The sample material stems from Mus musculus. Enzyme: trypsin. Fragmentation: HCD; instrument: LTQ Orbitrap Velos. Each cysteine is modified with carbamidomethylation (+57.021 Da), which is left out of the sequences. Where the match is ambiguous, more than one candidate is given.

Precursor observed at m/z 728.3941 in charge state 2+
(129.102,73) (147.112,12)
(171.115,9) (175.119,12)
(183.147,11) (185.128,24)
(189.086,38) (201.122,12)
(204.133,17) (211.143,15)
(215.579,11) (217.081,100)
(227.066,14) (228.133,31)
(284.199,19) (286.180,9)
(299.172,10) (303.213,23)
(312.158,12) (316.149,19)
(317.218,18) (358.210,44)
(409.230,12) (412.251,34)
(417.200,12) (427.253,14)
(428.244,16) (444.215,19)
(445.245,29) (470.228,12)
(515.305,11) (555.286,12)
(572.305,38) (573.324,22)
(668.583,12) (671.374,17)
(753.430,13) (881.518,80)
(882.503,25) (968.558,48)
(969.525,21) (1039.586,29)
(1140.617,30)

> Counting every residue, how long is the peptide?
14 amino acid residues.

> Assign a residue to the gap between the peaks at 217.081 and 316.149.
The gap comes to 99.068. The residue that fits is valine (V), residue mass 99.068.

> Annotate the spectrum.
147.112 -> y1; 303.213 -> y2; 515.305 -> y4; 572.305 -> y5; 671.374 -> y6; 881.518 -> y8; 968.558 -> y9; 1039.586 -> y10; 1140.617 -> y11; 217.081 -> b2; 316.149 -> b3; 417.200 -> b4; 129.102 -> y1-H2O; 286.180 -> y2-NH3; 555.286 -> y5-NH3; 470.228 -> b5-H2O; 189.086 -> a2; 183.147 -> internal-PL-CO; 201.122 -> internal-VT; 211.143 -> internal-PL

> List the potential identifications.
SEVTASPLVGPDRK (confident, 99%)

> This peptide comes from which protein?
Serine/threonine-protein kinase MARK1 (Mark1, Q8VHJ5), residues 470 to 483.

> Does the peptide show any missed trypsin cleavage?
1 left uncut: after R13.

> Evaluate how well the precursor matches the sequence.
Theoretical m/z 728.3937; mass error +0.5 ppm.